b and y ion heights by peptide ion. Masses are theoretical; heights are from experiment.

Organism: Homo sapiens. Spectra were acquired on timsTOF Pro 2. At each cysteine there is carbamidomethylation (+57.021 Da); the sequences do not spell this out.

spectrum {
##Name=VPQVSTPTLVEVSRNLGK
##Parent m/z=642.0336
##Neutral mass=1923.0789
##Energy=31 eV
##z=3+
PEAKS
325.187 : 999 [b3]
656.883 : 909 [y12^2]
902.505 : 891 [y8]
800.457 : 879 [y15^2]
864.486 : 754 [y16^2]
424.255 : 742 [b4]
913.013 : 616 [y17^2]
501.291 : 580 [y9^2]
511.287 : 562 [b5]
773.463 : 508 [y7]
810.436 : 502 [b8]
387.235 : 485 [y7^2]
750.923 : 473 [y14^2]
860.983 : 455 [b16^2]
317.218 : 449 [y3]
557.833 : 419 [y10^2]
587.362 : 413 [y5]
674.394 : 395 [y6]
451.756 : 365 [y8^2]
431.261 : 359 [y4]
1001.574 : 341 [y9]
923.520 : 323 [b9]
337.701 : 275 [y6^2]
1151.631 : 269 [b11]
707.407 : 263 [y13^2]
608.356 : 251 [y11^2]
1114.658 : 239 [y10]
1215.706 : 215 [y11]
1500.838 : 209 [y14]
1250.699 : 191 [b12]
889.494 : 174 [b17^2]
1312.758 : 168 [y12]
294.185 : 155 [y5^2]
1022.588 : 155 [b10]
804.441 : 66 [b15^2]
612.335 : 60 [b6]
}

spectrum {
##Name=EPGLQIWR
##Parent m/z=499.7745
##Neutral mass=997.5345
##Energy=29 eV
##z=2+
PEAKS
474.282 : 999 [y3]
602.341 : 790 [y4]
772.446 : 634 [y6]
361.198 : 612 [y2]
715.425 : 311 [y5]
397.208 : 204 [b4]
869.499 : 75 [y7]
}

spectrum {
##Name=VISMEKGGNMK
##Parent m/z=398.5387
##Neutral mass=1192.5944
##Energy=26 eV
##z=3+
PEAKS
447.712 : 999 [y8^2]
547.770 : 875 [y10^2]
634.334 : 822 [y6]
802.413 : 804 [b8]
449.218 : 681 [y4]
506.239 : 645 [y5]
491.228 : 601 [y9^2]
524.252 : 566 [b10^2]
894.417 : 539 [y8]
763.377 : 469 [y7]
382.192 : 433 [y7^2]
431.232 : 212 [b4]
981.449 : 186 [y9]
}

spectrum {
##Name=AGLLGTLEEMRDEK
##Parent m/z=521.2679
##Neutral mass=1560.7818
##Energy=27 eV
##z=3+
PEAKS
604.285 : 999 [y10^2]
660.827 : 711 [y11^2]
936.409 : 414 [y7]
807.367 : 352 [y6]
575.774 : 248 [y9^2]
745.880 : 229 [y13^2]
276.155 : 221 [y2]
678.324 : 170 [y5]
525.250 : 166 [y8^2]
547.283 : 163 [y4]
1049.493 : 145 [y8]
717.369 : 123 [y12^2]
1207.562 : 123 [y10]
468.708 : 97 [y7^2]
412.255 : 84 [b5]
242.150 : 75 [b3]
643.824 : 68 [b12^2]
513.303 : 67 [b6]
626.387 : 61 [b7]
391.182 : 56 [y3]
708.345 : 53 [b13^2]
1320.646 : 51 [y11]
1150.541 : 43 [y9]
355.234 : 25 [b4]
}

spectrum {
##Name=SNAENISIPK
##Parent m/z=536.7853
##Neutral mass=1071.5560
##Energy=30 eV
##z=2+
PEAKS
871.488 : 999 [y8]
671.409 : 690 [y6]
557.366 : 598 [y5]
444.282 : 536 [y4]
629.289 : 525 [b6]
357.250 : 463 [y3]
800.451 : 463 [y7]
}

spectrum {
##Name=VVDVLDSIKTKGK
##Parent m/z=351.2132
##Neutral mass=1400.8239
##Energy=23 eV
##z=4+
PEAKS
876.515 : 999 [y8]
381.248 : 964 [y7^2]
561.372 : 810 [y5]
438.761 : 792 [y8^2]
989.599 : 792 [y9]
413.239 : 775 [b4]
674.456 : 586 [y6]
332.229 : 517 [y3]
433.277 : 482 [y4]
761.488 : 448 [y7]
}

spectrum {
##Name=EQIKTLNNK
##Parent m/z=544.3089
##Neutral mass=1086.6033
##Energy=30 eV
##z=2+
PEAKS
488.283 : 999 [y4]
717.425 : 999 [y6]
713.419 : 910 [b6]
258.108 : 899 [b2]
371.193 : 899 [b3]
261.156 : 866 [y2]
827.462 : 843 [b7]
589.330 : 621 [y5]
830.509 : 377 [y7]
375.199 : 366 [y3]
}

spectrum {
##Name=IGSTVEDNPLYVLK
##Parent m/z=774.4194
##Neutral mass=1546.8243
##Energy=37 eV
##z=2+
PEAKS
1090.578 : 999 [y9]
732.465 : 947 [y6]
961.535 : 672 [y8]
522.329 : 577 [y4]
702.330 : 534 [b7]
1434.747 : 500 [y13]
258.145 : 482 [b3]
458.261 : 474 [b5]
846.508 : 474 [y7]
587.304 : 439 [b6]
816.373 : 422 [b8]
260.197 : 405 [y2]
359.265 : 405 [y3]
1026.510 : 388 [b10]
1377.726 : 379 [y12]
1189.646 : 310 [y10]
1189.573 : 293 [b11]
1290.694 : 198 [y11]
}

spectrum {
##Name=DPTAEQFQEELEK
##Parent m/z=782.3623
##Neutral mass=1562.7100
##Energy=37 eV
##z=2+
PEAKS
385.172 : 999 [b4]
922.452 : 989 [y7]
514.214 : 865 [b5]
389.239 : 855 [y3]
642.273 : 741 [b6]
1050.510 : 731 [y8]
775.383 : 679 [y6]
314.135 : 618 [b3]
647.325 : 536 [y5]
1351.638 : 525 [y11]
1179.553 : 515 [y9]
1046.443 : 484 [b9]
1288.569 : 484 [b11]
789.341 : 422 [b7]
917.400 : 381 [b8]
1250.590 : 360 [y10]
1175.485 : 288 [b10]
518.282 : 124 [y4]
}

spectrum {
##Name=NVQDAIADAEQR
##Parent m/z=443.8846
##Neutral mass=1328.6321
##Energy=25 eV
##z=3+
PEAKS
618.284 : 999 [y5]
689.321 : 959 [y6]
503.257 : 414 [y4]
432.220 : 252 [y3]
457.204 : 226 [b4]
528.241 : 140 [b5]
641.325 : 95 [b6]
873.442 : 71 [y8]
898.427 : 58 [b9]
345.164 : 51 [y6^2]
802.405 : 47 [y7]
303.178 : 46 [y2]
608.302 : 45 [y11^2]
558.768 : 44 [y10^2]
342.177 : 40 [b3]
437.225 : 40 [y8^2]
827.389 : 33 [b8]
712.362 : 29 [b7]
988.469 : 21 [y9]
}

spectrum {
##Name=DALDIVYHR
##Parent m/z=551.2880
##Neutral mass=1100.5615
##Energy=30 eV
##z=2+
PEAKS
802.421 : 999 [y6]
574.310 : 630 [y4]
687.394 : 478 [y5]
915.505 : 393 [y7]
415.182 : 265 [b4]
627.335 : 249 [b6]
475.241 : 189 [y3]
528.266 : 144 [b5]
}

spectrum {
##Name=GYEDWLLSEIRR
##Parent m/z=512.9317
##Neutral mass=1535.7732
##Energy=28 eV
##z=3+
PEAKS
658.852 : 999 [y10^2]
536.817 : 677 [y8^2]
443.777 : 310 [y7^2]
387.235 : 298 [y6^2]
594.330 : 285 [y9^2]
773.463 : 157 [y6]
651.241 : 116 [b5]
660.379 : 72 [y5]
886.547 : 69 [y7]
}

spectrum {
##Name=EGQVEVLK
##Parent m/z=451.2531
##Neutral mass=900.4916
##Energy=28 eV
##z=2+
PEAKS
587.376 : 999 [y5]
359.265 : 501 [y3]
260.197 : 424 [y2]
488.308 : 404 [y4]
543.241 : 404 [b5]
315.130 : 358 [b3]
772.456 : 284 [y7]
715.435 : 249 [y6]
642.309 : 206 [b6]
}